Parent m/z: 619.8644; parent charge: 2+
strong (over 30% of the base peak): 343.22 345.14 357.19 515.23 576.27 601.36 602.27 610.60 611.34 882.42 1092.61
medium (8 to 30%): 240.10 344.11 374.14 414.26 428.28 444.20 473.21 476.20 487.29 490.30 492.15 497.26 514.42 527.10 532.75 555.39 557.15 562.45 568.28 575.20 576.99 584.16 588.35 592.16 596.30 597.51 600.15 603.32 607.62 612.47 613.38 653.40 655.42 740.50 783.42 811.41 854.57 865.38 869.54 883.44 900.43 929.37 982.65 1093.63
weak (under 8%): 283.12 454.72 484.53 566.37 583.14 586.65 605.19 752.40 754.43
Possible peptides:
1. GAGALERGVAPIK [near certain]
Mods: none; Formula: C54H95N17O16; Monoisotopic mass: 1237.7143 Da; Mass error: -0.0 ppm; Explained intensity: 31%; Backbone bonds with an ion: 7 of 12; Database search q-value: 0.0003; Order taken from the database: G1-A4, G8-V9, P11-I12
Ion assignments: 882.42 = b10, 610.60 = p-H2O^2, 1092.61 = b12, 357.19 = y3, 811.41 = b9, 883.44 = b10 isotope, 428.28 = y4, 869.54 = y8, 740.50 = y7, 655.42 = b7, 982.65 = y9, 865.38 = b10-NH3, 783.42 = a9, 566.37 = y6-H2O

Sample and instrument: Sample details: run type: standard; material: synthetic tryptic peptide pool. These are CID spectra acquired on Orbitrap Fusion ETD. Expect fragment mass errors of up to 0.5 m/z. No biological sample was used; the peptides were synthesised.